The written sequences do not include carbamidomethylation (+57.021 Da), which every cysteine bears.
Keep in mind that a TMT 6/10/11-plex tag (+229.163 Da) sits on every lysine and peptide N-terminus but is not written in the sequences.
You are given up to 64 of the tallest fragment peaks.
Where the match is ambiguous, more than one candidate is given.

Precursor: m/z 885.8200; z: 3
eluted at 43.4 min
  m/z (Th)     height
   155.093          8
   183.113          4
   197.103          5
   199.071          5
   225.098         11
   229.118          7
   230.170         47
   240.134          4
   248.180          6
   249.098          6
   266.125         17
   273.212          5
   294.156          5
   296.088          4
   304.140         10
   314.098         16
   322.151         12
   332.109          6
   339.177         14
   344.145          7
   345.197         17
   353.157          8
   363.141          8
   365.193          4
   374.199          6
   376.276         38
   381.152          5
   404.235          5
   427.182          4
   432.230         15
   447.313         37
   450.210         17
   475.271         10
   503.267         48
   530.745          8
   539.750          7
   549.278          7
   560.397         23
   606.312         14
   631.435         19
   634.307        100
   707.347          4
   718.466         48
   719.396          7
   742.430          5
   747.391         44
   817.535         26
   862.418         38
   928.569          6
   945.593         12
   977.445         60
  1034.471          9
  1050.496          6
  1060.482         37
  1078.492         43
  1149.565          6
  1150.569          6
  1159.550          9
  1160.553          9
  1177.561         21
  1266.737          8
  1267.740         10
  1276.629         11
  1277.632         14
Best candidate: DSAMIDDTVVIPSHQVSALAK
Probability: 0.99
Not ruled out: nothing close
Formula: C110[13C]8H197N27[15N]2O37S
Monoisotopic mass: 2654.4355 Da
Mass error: +1.0 ppm
Matched intensity: 89%
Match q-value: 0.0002
Observed mass: 2654.438 Da
Residues the ladder does not order: P12-H14
Peak identities: 197.10 is internal-SH-CO | 225.10 is internal-SH | 229.12 is internal-ID | 230.17 is whole tag | 266.13 is internal-HQ | 304.14 is internal-PSH-H2O | 314.10 is internal-DDT-H2O | 322.15 is internal-PSH | 332.11 is internal-DDT | 344.15 is internal-IDD | 345.20 is b1+ | 353.16 is internal-SHQ | 365.19 is internal-HQV | 376.28 is y1+ | 404.24 is a2+ | 432.23 is b2+ | 447.31 is y2+ | 450.21 is internal-PSHQ | 475.27 is a3+ | 503.27 is b3+ | 549.28 is internal-PSHQV | 560.40 is y3+ | 606.31 is a4+ | 631.44 is y4+ | 634.31 is b4+ | 718.47 is y5+ | 719.40 is a5+ | 747.39 is b5+ | 817.54 is y6+ | 862.42 is b6+ | 928.57 is y7-NH3+ | 945.59 is y7+ | 977.45 is b7+ | 1050.50 is a8+ | 1060.48 is b8-H2O+ | 1078.49 is b8+ | 1149.57 is a9+ | 1150.57 is a9+ iso1 | 1159.55 is b9-H2O+ | 1160.55 is b9-H2O+ iso1 | 1177.56 is b9+ | 1266.74 is y10+ | 1267.74 is y10+ iso1 | 1276.63 is b10+ | 1277.63 is b10+ iso1

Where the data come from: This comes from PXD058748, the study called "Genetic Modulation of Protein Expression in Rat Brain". The origin of the sample is Rattus norvegicus. The sample: material: whole brain. Digested with trypsin. The measurements used Orbitrap Fusion as the mass spectrometer and HCD for fragmentation.